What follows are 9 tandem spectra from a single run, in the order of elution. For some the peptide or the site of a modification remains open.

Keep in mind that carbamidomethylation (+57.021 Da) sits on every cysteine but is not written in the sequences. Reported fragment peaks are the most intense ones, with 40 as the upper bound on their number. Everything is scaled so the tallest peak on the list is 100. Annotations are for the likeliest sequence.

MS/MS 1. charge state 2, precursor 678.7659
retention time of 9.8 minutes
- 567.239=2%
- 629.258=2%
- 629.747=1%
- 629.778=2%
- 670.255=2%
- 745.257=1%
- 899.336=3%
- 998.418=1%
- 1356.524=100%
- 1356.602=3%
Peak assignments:
| m/z | ion |
|---|---|
| 899.336 | y6+ |
| 998.418 | y7+ +V |
| 745.257 | y5-NH3+ |
| 629.778 | precursor-H3PO4++ |
| 670.255 | precursor-NH3++ |
| 1356.524 | precursor+ |
Match: NDEVHQDTY(ph)R
Assignment confidence: 0.45
Could also be: NDEVHQDT(ph)YR (0.10); none of these (0.45)
Precursor neutral mass: 1355.517 Da

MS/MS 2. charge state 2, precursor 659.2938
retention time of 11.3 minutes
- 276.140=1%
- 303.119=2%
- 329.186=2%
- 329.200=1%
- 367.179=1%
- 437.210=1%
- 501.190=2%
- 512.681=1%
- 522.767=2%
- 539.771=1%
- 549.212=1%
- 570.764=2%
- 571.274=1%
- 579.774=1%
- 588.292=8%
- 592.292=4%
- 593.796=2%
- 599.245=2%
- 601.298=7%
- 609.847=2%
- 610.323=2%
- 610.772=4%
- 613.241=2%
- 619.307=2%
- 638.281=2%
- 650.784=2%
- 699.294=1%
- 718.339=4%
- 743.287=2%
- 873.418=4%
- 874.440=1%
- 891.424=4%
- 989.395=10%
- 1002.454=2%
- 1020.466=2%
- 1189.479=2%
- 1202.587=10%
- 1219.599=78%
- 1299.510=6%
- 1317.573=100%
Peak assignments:
| m/z | ion |
|---|---|
| 989.395 | y8+ |
| 1189.479 | y10+ +AE |
| 329.186 | b3+ +KAE |
| 718.339 | b6+ +PYE |
| 891.424 | y8-H3PO4+ |
| 1020.466 | y9-H3PO4+ |
| 549.212 | b9-NH3++ |
| 650.784 | precursor-NH3++ |
| 1317.573 | precursor+ |
Match: KAEPYETS(ph)QGK
Assignment confidence: 0.55
Could also be: KAEPYET(ph)SQGK (0.35)
Precursor neutral mass: 1316.573 Da

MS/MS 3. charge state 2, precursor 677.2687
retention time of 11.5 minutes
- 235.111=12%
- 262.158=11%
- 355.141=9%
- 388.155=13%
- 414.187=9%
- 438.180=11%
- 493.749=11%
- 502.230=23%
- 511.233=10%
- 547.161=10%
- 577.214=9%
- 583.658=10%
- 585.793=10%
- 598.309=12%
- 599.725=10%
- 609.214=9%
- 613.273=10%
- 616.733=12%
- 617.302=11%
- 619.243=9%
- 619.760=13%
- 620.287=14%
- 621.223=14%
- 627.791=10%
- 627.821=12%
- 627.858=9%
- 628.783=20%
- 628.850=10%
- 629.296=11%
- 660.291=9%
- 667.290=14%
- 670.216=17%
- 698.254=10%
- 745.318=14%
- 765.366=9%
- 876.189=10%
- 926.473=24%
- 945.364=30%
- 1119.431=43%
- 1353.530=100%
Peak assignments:
| m/z | ion |
|---|---|
| 945.364 | y8+ |
| 1119.431 | y10+ +SS |
| 235.111 | b2+ +FS |
| 617.302 | y6-H3PO4+ |
| 698.254 | y6-NH3+ |
| 511.233 | y10-H3PO4++ |
| 1353.530 | precursor+ |
Match: FSSSTEQSS(ph)ASR
Assignment confidence: 0.35
Could also be: FSSSTEQSSAS(ph)R (0.30); FSSSTEQS(ph)SASR (0.25)
Precursor neutral mass: 1352.523 Da

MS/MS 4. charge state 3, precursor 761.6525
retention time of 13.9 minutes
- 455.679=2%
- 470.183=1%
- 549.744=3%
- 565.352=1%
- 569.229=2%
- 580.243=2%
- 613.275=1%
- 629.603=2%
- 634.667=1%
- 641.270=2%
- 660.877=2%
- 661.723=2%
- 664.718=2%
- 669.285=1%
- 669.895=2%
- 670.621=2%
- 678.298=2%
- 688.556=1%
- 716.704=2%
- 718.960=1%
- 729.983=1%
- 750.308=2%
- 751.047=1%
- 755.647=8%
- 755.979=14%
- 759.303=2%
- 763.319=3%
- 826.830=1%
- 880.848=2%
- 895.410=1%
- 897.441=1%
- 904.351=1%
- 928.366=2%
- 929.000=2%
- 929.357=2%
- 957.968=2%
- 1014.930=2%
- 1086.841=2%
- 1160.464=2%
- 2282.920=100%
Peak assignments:
| m/z | ion |
|---|---|
| 678.298 | y11++ |
| 928.366 | b9+ |
| 613.275 | b12++ +PVT |
| 669.285 | y11-H2O++ |
| 750.308 | b8-H2O+ |
| 455.679 | b9-H2O++ |
| 755.647 | precursor-H2O+++ |
| 755.979 | precursor-NH3+++ |
| 2282.920 | precursor+ |
Match: ESGHGNSVCPVTSNY(ph)HSSQR
Assignment confidence: 0.25
Could also be: ESGHGNSVCPVTSNYHSS(ph)QR (0.20); ESGHGNSVCPVTSNYHS(ph)SQR (0.10); none of these (0.45)
Precursor neutral mass: 2281.936 Da

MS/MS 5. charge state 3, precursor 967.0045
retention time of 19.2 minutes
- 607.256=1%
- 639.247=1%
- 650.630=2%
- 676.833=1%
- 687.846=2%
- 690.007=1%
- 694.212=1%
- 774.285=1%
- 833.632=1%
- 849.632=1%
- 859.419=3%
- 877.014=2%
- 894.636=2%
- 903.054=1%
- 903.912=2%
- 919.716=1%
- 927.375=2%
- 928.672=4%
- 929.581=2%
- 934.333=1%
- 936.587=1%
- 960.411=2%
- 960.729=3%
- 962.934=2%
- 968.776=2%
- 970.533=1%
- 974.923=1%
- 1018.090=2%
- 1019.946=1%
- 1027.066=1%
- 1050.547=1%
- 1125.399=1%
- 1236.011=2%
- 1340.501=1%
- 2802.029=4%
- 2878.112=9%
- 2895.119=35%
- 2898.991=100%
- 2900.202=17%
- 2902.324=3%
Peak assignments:
| m/z | ion |
|---|---|
| 934.333 | precursor-H3PO4+++ |
| 2898.991 | precursor+ |
Match: AFGES(ph)STESDEEEEEGCGHT(ph)HCVR
Assignment confidence: 0.10
Could also be: AFGESS(ph)TESDEEEEEGCGHT(ph)HCVR (0.10); AFGES(ph)STES(ph)DEEEEEGCGHTHCVR (0.05); AFGES(ph)S(ph)TESDEEEEEGCGHTHCVR (0.05); none of these (0.70)
Precursor neutral mass: 2897.992 Da

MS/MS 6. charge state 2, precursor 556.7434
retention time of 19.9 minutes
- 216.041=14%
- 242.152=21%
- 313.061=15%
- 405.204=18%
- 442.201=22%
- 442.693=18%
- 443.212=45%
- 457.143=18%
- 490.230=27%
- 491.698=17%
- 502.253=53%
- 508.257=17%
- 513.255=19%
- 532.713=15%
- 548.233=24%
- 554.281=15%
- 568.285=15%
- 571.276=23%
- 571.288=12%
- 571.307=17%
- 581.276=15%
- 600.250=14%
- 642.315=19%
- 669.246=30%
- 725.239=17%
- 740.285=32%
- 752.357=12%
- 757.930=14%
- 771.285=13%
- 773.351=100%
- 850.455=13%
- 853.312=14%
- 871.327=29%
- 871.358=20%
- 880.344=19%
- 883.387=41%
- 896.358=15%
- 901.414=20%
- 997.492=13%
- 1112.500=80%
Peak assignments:
| m/z | ion |
|---|---|
| 405.204 | y3+ +EEK |
| 502.253 | y4+ +P |
| 669.246 | y5+ +S(ph) |
| 740.285 | y6+ +A |
| 871.327 | y7+ +M |
| 242.152 | b2+ +LQ |
| 571.276 | y5-H3PO4+ |
| 642.315 | y6-H3PO4+ |
| 773.351 | y7-H3PO4+ |
| 853.312 | y7-H2O+ |
| 901.414 | y8-H3PO4+ |
| 513.255 | b5-H3PO4+ |
| 548.233 | precursor-NH3++ |
Match: LQMAS(ph)PEEK
Assignment confidence: 0.99
Molecular formula: C43H74N11O19PS
Precursor error: +9.1 ppm
Explained intensity: 42%
Precursor neutral mass: 1111.472 Da
Order taken from the database: L1-Q2, E7-K9

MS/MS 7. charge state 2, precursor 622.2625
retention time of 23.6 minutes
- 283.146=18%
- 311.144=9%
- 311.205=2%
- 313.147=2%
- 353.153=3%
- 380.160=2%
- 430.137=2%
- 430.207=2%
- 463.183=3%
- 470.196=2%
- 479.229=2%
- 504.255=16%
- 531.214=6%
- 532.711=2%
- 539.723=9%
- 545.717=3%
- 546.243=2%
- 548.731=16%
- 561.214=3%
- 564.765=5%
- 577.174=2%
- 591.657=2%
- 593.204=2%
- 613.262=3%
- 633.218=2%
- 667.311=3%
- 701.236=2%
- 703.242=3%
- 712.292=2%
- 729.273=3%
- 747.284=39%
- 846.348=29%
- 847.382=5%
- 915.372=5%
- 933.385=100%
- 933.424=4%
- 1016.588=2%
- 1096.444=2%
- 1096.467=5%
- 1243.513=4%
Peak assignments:
| m/z | ion |
|---|---|
| 504.255 | y5+ |
| 747.284 | y6+ +Y(ph) |
| 846.348 | y7+ +V |
| 933.385 | y8+ +S |
| 1096.444 | y9+ +Y |
| 548.731 | y9++ |
| 311.144 | b2+ +FY |
| 430.207 | y4-NH3+ |
| 729.273 | y6-H2O+ |
| 915.372 | y8-H2O+ |
| 539.723 | y9-H2O++ |
| 380.160 | b3-H2O+ |
| 479.229 | b4-H2O+ |
| 283.146 | a2+ |
| 613.262 | precursor-H2O++ |
| 1243.513 | precursor+ |
| 430.137 | internal-SVY(ph) |
| 593.204 | internal-YSVY(ph) |
Match: FYSVY(ph)GSGQR
Assignment confidence: 0.99
Molecular formula: C53H75N14O19P
Precursor error: +2.7 ppm
Explained intensity: 81%
Precursor neutral mass: 1242.510 Da
Order taken from the database: G6-R10

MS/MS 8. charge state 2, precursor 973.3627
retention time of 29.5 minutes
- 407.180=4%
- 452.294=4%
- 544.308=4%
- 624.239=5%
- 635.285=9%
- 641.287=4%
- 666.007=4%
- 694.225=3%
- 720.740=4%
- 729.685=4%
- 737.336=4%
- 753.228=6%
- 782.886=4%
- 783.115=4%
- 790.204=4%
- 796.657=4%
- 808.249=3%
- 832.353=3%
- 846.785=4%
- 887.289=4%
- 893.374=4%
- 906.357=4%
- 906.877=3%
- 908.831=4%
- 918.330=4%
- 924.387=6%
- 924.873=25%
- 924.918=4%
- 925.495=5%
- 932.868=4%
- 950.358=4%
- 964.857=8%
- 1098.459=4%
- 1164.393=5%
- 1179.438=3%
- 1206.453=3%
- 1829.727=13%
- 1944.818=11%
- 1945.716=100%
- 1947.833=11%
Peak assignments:
| m/z | ion |
|---|---|
| 720.740 | y11++ |
| 407.180 | b3+ +VFC |
| 635.285 | b5+ +VE |
| 893.374 | b7+ +EE |
| 544.308 | y5-H3PO4+ |
| 1164.393 | y9-H2O+ |
| 1206.453 | b10-H3PO4+ |
| 924.387 | precursor-H3PO4++ |
| 964.857 | precursor-NH3++ |
| 1945.716 | precursor+ |
Match: VFCVEEEDS(ph)ESS(ph)LQK
Assignment confidence: 0.45
Could also be: VFCVEEEDS(ph)ES(ph)SLQK (0.40); none of these (0.15)
Precursor neutral mass: 1944.711 Da

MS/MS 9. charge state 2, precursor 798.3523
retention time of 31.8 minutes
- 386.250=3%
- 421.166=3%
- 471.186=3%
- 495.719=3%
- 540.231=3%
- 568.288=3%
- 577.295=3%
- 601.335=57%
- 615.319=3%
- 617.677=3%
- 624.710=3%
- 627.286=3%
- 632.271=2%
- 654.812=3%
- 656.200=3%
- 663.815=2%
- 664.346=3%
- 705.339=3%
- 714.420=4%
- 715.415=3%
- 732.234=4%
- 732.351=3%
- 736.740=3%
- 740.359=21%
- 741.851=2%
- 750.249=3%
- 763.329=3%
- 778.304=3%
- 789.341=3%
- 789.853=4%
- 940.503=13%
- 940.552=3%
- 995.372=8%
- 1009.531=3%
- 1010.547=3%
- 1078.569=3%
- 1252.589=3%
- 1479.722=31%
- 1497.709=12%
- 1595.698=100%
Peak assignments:
| m/z | ion |
|---|---|
| 601.335 | y5+ |
| 714.420 | y6+ +L |
| 940.503 | y8+ +PE |
| 656.200 | b7+ |
| 995.372 | b10+ +PEL |
| 1009.531 | y9-H3PO4+ |
| 577.295 | y11-H3PO4++ |
| 471.186 | b6-H2O+ |
| 789.341 | precursor-H2O++ |
| 789.853 | precursor-NH3++ |
| 1595.698 | precursor+ |
Match: ATGDGSS(ph)PELPSLER
Assignment confidence: 0.65
Could also be: ATGDGS(ph)SPELPSLER (0.20)
Precursor neutral mass: 1594.690 Da

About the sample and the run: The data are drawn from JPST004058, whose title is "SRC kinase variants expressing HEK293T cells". Sampled organism(s): Homo sapiens. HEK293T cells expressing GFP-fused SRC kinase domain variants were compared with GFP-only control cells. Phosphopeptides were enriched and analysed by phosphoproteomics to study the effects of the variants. Experimental condition: strain: HEK293T; material: cell lysate; extract: TiO2 phosphopeptide enrichment. Proteolysis was carried out with trypsin.